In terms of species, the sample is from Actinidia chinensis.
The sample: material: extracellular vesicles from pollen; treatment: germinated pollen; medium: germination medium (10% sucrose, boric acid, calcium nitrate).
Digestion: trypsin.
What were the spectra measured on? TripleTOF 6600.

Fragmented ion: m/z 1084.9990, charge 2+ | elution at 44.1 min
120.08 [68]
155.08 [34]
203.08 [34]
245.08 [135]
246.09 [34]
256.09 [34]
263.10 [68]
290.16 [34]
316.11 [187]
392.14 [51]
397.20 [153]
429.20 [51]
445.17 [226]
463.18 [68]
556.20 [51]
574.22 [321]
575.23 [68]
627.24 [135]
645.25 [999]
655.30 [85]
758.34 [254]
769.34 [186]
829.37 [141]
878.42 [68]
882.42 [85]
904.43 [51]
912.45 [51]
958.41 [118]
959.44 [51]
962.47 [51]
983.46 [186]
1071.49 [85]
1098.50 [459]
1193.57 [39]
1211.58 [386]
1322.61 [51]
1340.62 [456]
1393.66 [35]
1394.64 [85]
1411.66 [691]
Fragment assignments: y5 655.30 | y6 +N 769.34 | y7 +L 882.42 | y8 +T 983.46 | y9 +D 1098.50 | y10 +L 1211.58 | y11 +E 1340.62 | y12 +A 1411.66 | b4 445.17 | b5 +E 574.22 | b6 +A 645.25 | b7 +I 758.34 | b8 +A 829.37 | b9 +E 958.41 | b10 +L 1071.49 | y10-H2O 1193.57 | y11-H2O 1322.61 | y12-H2O 1393.66 | y12-NH3 1394.64 | b5-H2O 556.20 | b6-H2O 627.24 | a2 155.08 | int DE 245.08 | int FD 263.10 | int DEA 316.11 | int DEAI 429.20 | imm(F) 120.08
Best hit: (pyro)-QAFDEAIAELDTLNEESYK [firm, 99%]
Chemical formula: C95H141N21O37
Calculated monoisotopic mass: 2167.9797 Da
Share of listed intensity explained: 88%
Protein match: 14-3-3-like protein GF14 iota (CEY00_Acc14099, A0A2R6QQU7)
Observed mass: 2167.983 Da